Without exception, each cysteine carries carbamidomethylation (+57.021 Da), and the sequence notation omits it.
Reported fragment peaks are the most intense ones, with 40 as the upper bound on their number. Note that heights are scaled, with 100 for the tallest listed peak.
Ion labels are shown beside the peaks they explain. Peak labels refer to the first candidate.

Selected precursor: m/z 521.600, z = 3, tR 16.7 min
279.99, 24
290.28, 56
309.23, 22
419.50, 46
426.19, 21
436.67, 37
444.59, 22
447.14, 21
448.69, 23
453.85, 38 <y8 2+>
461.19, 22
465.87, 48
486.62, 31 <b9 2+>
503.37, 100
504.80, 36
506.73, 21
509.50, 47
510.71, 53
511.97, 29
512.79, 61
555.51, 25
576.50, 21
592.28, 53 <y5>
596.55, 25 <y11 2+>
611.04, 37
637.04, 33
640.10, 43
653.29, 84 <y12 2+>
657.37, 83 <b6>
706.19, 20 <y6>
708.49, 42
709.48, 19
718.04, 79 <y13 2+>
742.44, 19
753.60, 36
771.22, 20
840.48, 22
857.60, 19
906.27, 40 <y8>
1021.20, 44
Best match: KENGIDLSNDKMAK [confident, 99%]
Modified residues: none
Elemental formula: C64H111N19O24S
Explained intensity: 30%
Bond coverage: 6 of 13
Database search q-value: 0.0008
Protein match: Chaperone protein DnaK (dnaK, A0A2T5ILN3)
Species: Trichococcus patagoniensis
Observed mass: 1561.778 Da
Residues whose order the peaks leave open: G4-D6, L7-S8, D10-K14

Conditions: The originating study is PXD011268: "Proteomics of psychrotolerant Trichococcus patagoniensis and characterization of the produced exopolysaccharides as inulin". The material is from Trichococcus patagoniensis. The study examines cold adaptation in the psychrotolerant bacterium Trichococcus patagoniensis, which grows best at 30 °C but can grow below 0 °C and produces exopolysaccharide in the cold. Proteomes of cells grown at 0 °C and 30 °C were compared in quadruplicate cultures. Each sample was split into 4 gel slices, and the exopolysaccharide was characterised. Conditions of this sample: strain: DSM 18806T; material: cells; treatment: growth at 30 °C; extract: French press lysate, in-gel tryptic digest; fraction: gel slice a. The peptides come from proteins digested with trypsin. Instrument: LTQ Orbitrap, CID. Fragments were measured at unit resolution, so match them within 0.5 m/z.